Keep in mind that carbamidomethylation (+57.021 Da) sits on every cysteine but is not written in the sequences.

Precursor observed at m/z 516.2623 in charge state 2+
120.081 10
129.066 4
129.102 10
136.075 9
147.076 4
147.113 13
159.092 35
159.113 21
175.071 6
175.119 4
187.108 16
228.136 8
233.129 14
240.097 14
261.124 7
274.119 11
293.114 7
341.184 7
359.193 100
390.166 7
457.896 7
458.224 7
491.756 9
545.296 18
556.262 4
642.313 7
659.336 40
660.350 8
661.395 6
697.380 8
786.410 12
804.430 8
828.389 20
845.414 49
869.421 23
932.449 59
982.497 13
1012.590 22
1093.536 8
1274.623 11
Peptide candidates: {"VSWNSVPDK": "almost certain, 99%"}
Formula: C46H70N12O15
Bond coverage: 6 of 8
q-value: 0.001
Measured neutral mass: 1030.510 Da
Fragment assignments: y(1) = 147.113, y(3) = 359.193, y(5) = 545.296, y(6) = 659.336, y(7) = 845.414, y(8) = 932.449, b(2) = 187.108, y(1)-H2O = 129.102, y(3)-H2O = 341.184, y(6)-NH3 = 642.313, y(7)-NH3 = 828.389, a(2) = 159.113, internal SW = 274.119, imm. W = 159.092

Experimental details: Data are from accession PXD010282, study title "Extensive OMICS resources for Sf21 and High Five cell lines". Species in the dataset: Spodoptera frugiperda and Trichoplusia ni. Conditions of this sample: strain: High Five; material: cells; extract: tryptic peptides, high pH reversed-phase prefractionated; method: MaxQuant Andromeda peak list, HCD FTMS. Digestion of the proteins employed trypsin. Multiply charged fragments may be listed at their singly charged m/z, since the data were charge-deconvoluted.